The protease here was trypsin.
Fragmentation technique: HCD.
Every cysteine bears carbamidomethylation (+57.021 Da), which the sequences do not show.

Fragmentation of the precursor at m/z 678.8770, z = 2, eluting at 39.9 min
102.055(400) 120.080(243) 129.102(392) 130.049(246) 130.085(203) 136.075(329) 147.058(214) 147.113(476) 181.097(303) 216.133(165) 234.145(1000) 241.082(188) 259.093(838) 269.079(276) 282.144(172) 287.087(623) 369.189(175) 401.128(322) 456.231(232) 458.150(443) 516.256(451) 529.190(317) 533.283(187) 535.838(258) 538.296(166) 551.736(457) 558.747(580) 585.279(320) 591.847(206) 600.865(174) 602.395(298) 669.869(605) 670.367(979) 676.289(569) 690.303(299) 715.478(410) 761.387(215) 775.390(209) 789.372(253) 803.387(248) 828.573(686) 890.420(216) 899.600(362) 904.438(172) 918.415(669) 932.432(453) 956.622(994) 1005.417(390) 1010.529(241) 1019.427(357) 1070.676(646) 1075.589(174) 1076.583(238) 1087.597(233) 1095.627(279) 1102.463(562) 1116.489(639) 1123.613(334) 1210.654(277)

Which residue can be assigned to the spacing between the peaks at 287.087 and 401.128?
The peaks are 114.041 apart, matching asparagine (N) with residue mass 114.043.

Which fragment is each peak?
147.113 -> y1 +K; 234.145 -> y2 +S; 602.395 -> y5 +RVI; 715.478 -> y6 +I; 828.573 -> y7 +L; 899.600 -> y8 +A; 956.622 -> y9 +G; 1070.676 -> y10 +N; 535.838 -> y10++; 287.087 -> b2 +[Acetyl]-DE; 401.128 -> b3 +N; 458.150 -> b4 +G; 529.190 -> b5 +A; 456.231 -> b8++ +LIR; 1010.529 -> b9 +V; 1123.613 -> b10 +I; 1210.654 -> b11 +S; 129.102 -> y1-H2O; 130.085 -> y1-NH3; 216.133 -> y2-H2O; 591.847 -> y11-NH3++; 269.079 -> b2-H2O; 130.049 -> a1; 259.093 -> a2; 669.869 -> precursor-H2O++; 670.367 -> precursor-NH3++; 102.055 -> immonium E

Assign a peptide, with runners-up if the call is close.
[Acetyl]-DENGALIRVISK
Certainty: very high

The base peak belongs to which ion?
Identity of m/z 234.145: y2 - the last 2 residues (SK), charge 1+.

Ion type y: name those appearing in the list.
y1, y2, y5, y6, y7, y8, y9 and y10.

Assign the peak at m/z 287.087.
The signal at m/z 287.087 corresponds to b2, namely the first 2 residues (DE), charge 1+.